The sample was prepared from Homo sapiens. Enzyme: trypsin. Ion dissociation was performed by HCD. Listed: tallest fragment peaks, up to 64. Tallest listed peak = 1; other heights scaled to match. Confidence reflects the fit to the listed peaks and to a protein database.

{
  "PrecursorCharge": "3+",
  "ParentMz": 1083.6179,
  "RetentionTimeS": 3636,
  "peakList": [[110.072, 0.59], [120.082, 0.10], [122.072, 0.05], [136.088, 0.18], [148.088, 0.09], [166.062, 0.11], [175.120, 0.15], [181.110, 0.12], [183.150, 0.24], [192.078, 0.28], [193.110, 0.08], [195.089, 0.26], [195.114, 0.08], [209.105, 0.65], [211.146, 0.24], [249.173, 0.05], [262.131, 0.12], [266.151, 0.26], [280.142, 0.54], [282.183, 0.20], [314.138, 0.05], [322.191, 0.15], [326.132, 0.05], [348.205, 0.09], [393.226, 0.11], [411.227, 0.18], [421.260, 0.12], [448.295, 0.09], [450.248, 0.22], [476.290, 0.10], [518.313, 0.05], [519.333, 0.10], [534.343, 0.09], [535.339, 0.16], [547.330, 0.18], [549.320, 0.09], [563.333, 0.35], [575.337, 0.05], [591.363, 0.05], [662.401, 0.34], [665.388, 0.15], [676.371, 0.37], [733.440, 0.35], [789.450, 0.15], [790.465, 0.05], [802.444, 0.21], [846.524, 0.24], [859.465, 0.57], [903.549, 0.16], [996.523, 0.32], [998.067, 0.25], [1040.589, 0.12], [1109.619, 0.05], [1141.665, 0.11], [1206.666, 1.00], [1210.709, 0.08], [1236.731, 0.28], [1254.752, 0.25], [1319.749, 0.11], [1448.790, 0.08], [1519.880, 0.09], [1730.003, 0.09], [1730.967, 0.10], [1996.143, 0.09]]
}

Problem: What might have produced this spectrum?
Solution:
#1 AHALGLVALGHTLPPAPLAELPLHGHMIVFR, near certain, 99%

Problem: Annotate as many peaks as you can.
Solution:
110.072  Imm-H
120.082  Imm-F
175.120  y1
181.110  a2
183.150  int LP-CO
195.089  int GH
195.114  int PP
209.105  b2
211.146  int LP
262.131  b3-H2O
266.151  int PPA
280.142  b3
282.183  int APL
322.191  y2
326.132  int GHM
348.205  int PLH
393.226  b4
411.227  int PLAE
421.260  y3
450.248  b5
476.290  int PPAPL
534.343  y4
535.339  a6
547.330  int PPAPLA
563.333  b6
662.401  b7
665.388  y5
733.440  b8
802.444  y6
846.524  b9
859.465  y7
903.549  b10
996.523  y8
998.067  y18++
1109.619  y9
1141.665  b12
1206.666  y10
1236.731  b13-H2O
1254.752  b13
1319.749  y11
1448.790  y12
1519.880  b16
1730.003  b18

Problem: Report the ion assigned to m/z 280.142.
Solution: That peak, m/z 280.142, is b3: the first 3 residues (AHA), charge 1+.

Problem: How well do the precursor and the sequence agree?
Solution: Theoretical m/z = 1083.6129, thus error = +4.6 ppm.

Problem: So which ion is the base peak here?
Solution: mz=1206.666; ion=y10; description=the last 10 residues (PLHGHMIVFR), charge 1+